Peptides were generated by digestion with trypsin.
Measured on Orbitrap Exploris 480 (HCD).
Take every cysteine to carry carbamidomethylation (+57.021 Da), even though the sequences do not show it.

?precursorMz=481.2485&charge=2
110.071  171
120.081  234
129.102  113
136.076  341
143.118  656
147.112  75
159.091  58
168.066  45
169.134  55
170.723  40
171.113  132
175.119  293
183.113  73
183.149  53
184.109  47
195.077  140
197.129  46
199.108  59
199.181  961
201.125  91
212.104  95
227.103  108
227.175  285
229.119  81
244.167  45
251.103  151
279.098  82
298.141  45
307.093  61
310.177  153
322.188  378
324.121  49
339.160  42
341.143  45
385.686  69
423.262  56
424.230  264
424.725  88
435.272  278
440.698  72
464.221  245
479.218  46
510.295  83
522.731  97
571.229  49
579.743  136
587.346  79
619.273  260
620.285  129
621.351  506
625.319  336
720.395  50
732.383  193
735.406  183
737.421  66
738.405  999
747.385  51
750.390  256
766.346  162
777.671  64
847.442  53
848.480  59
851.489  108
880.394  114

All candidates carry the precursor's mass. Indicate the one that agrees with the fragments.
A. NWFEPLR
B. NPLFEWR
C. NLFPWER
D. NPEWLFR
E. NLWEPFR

(D)

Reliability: 0.99
Annotation:
imm. F: 120.081
imm. W: 159.091
y1: 175.119
a2: 184.109
b2-NH3: 195.077
b2: 212.104
y2: 322.188
b3-NH3: 324.121
b3: 341.143
y6++: 424.230
y3: 435.272
y4: 621.351
y5-H2O: 732.383
y5: 750.390
y6: 847.442